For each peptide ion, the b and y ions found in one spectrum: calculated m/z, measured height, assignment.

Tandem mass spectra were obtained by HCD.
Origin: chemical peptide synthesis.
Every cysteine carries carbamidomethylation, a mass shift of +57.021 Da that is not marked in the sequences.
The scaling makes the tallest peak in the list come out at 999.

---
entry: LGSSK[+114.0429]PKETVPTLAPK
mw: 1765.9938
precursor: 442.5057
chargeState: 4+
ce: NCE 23
mass: [147.113, 171.113, 214.647, 244.166, 258.145, 313.697, 315.203, 345.177, 348.189, 428.287, 521.780, 529.334, 551.977, 571.314, 587.315, 626.387, 670.364]
height: [40, 180, 20, 150, 40, 999, 130, 30, 40, 190, 460, 180, 50, 400, 100, 599, 50]
assignment: ["y1", "b2", "y4 2+", "y2", "b3", "y6 2+", "y3", "b4", "b9 3+", "y4", "b9 2+", "y5", "y15 3+", "b10 2+", "b5", "y6", "b12 2+"]

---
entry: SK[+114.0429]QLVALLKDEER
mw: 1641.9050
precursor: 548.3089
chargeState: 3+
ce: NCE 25
mass: [175.119, 304.162, 330.177, 338.667, 395.209, 433.204, 451.751, 458.236, 487.269, 536.803, 571.320, 593.346, 657.375, 670.388, 676.326, 741.425, 789.410, 854.509, 967.594, 973.531]
height: [40, 110, 150, 90, 70, 60, 60, 50, 80, 100, 40, 250, 999, 170, 160, 120, 90, 100, 70, 70]
assignment: ["y1", "y2", "b2", "y5 2+", "y6 2+", "y3", "y7 2+", "b3", "y8 2+", "y9 2+", "b4", "y10 2+", "y11 2+", "b5", "y5", "b6", "y6", "b7", "b8", "y8"]

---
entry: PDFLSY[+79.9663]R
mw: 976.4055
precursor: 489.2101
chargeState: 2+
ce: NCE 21
mass: [175.119, 213.087, 360.155, 383.170, 418.149, 473.239, 505.181, 560.271, 618.265, 765.333, 880.360]
height: [60, 739, 400, 40, 80, 160, 699, 10, 539, 999, 629]
assignment: ["y1", "b2", "b3", "y5 2+", "y2", "b4", "y3", "b5", "y4", "y5", "y6"]

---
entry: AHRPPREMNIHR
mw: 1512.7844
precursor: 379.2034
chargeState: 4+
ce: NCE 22
mass: [156.593, 175.119, 183.106, 209.103, 213.135, 282.156, 312.178, 325.836, 335.676, 363.851, 365.204, 383.870, 401.545, 422.730, 425.262, 435.903, 447.232, 481.590, 488.251, 526.775, 539.305, 545.272, 575.301, 601.814]
height: [70, 200, 40, 70, 70, 20, 529, 40, 20, 220, 50, 120, 20, 60, 80, 240, 80, 659, 60, 40, 20, 999, 110, 200]
assignment: ["y2 2+", "y1", "b3 2+", "b2", "y3 2+", "b7 3+", "y2", "b8 3+", "y5 2+", "b9 3+", "b3", "y9 3+", "b10 3+", "b7 2+", "y3", "y10 3+", "b11 3+", "y11 3+", "b8 2+", "y8 2+", "y4", "b9 2+", "y9 2+", "b10 2+"]

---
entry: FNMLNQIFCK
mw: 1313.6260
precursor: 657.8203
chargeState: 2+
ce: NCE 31
mass: [147.113, 262.119, 307.143, 393.159, 454.212, 506.243, 567.296, 620.286, 695.354, 748.345, 809.397, 861.429, 922.482, 1053.522, 1167.565]
height: [150, 999, 519, 220, 629, 20, 190, 20, 90, 40, 490, 20, 380, 340, 100]
assignment: ["y1", "b2", "y2", "b3", "y3", "b4", "y4", "b5", "y5", "b6", "y6", "b7", "y7", "y8", "y9"]

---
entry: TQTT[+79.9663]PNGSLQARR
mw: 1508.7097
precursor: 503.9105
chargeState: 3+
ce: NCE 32
mass: [175.119, 230.114, 331.161, 394.230, 451.252, 499.778, 640.809]
height: [80, 230, 20, 50, 60, 999, 60]
assignment: ["y1", "b2", "b3", "y7 2+", "y8 2+", "y9 2+", "y11 2+"]

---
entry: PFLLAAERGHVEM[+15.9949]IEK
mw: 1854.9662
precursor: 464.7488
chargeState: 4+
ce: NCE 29
mass: [147.113, 245.128, 276.155, 358.213, 364.870, 372.194, 382.697, 389.239, 397.893, 440.907, 462.566, 471.297, 478.272, 489.919, 500.261, 527.613, 536.275, 537.956, 542.334, 546.801, 557.787, 570.628, 586.978, 596.335, 622.309, 657.827, 660.857, 665.317, 693.346, 734.374, 749.888, 764.386, 790.916, 806.430, 955.536]
height: [220, 350, 90, 160, 90, 20, 40, 70, 20, 170, 70, 70, 10, 320, 220, 10, 110, 270, 30, 260, 40, 50, 210, 30, 80, 310, 90, 160, 999, 120, 899, 50, 20, 110, 30]
assignment: ["y1", "b2", "y2", "b3", "b10 3+", "y9 3+", "y6 2+", "y3", "b11 3+", "b12 3+", "y12 3+", "b4", "b9 2+", "b13 3+", "y13 3+", "b14 3+", "y4", "y14 3+", "b5", "b10 2+", "y9 2+", "b15 3+", "y15 3+", "b11 2+", "y10 2+", "y11 2+", "b12 2+", "y5", "y12 2+", "b13 2+", "y13 2+", "y6", "b14 2+", "y14 2+", "b9"]

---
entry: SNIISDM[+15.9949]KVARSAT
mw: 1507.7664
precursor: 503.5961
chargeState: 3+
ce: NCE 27
mass: [120.066, 202.082, 315.166, 428.250, 434.236, 440.239, 497.753, 505.273, 538.276, 541.269, 597.811, 604.341, 654.353, 659.843, 711.375, 732.436, 1081.531]
height: [30, 639, 160, 20, 20, 190, 80, 100, 50, 999, 959, 90, 559, 10, 40, 30, 30]
assignment: ["y1", "b2", "b3", "b4", "y4", "y8 2+", "y9 2+", "y5", "b10 2+", "y10 2+", "y11 2+", "y6", "y12 2+", "b12 2+", "y13 2+", "y7", "y10"]

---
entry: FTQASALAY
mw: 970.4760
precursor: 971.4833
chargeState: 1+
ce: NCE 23
mass: [249.123, 253.118, 366.202, 377.182, 437.239, 448.219, 524.271, 535.251, 595.309, 606.288, 719.372, 723.367, 790.409]
height: [10, 10, 10, 140, 10, 230, 60, 130, 50, 549, 929, 70, 999]
assignment: ["b2", "y2", "y3", "b3", "y4", "b4", "y5", "b5", "y6", "b6", "b7", "y7", "b8"]

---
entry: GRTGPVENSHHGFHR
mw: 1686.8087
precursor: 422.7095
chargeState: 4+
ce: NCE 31
mass: [175.119, 186.603, 214.130, 235.130, 284.664, 312.178, 315.178, 327.167, 372.199, 395.696, 439.212, 459.246, 469.252, 492.236, 496.234, 516.268, 560.755, 568.320, 610.289, 615.292, 653.327, 697.363, 790.386, 877.418]
height: [190, 40, 30, 549, 40, 80, 20, 140, 999, 160, 130, 60, 40, 20, 270, 450, 380, 270, 140, 20, 460, 60, 50, 30]
assignment: ["y1", "b4 2+", "b2", "b5 2+", "b6 2+", "y2", "b3", "y5 2+", "b4", "y6 2+", "y7 2+", "y3", "b5", "y13 3+", "y8 2+", "y4", "y9 2+", "b6", "y10 2+", "b12 2+", "y5", "b7", "y6", "y7"]

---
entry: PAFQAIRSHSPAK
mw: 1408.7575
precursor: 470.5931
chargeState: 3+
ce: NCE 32
mass: [147.113, 169.097, 218.150, 315.203, 316.166, 392.727, 402.235, 444.224, 448.259, 483.778, 504.772, 539.294, 547.807, 548.288, 596.815, 621.341, 626.326, 632.333, 656.860, 782.427, 784.446, 895.511, 966.548, 1008.537, 1094.607, 1095.569]
height: [270, 460, 100, 480, 60, 20, 180, 40, 20, 120, 50, 190, 200, 420, 50, 859, 20, 100, 999, 60, 20, 50, 100, 20, 40, 70]
assignment: ["y1", "b2", "y2", "y3", "b3", "b7 2+", "y4", "b4", "y8 2+", "y9 2+", "b9 2+", "y5", "y10 2+", "b10 2+", "b11 2+", "y11 2+", "y6", "b12 2+", "y12 2+", "y7", "b7", "y8", "y9", "b9", "y10", "b10"]

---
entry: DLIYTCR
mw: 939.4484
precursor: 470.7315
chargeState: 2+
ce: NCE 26
mass: [175.119, 229.118, 300.134, 335.150, 342.202, 356.676, 436.197, 599.261, 712.345]
height: [30, 470, 10, 30, 80, 70, 270, 999, 569]
assignment: ["y1", "b2", "y4 2+", "y2", "b3", "y5 2+", "y3", "y4", "y5"]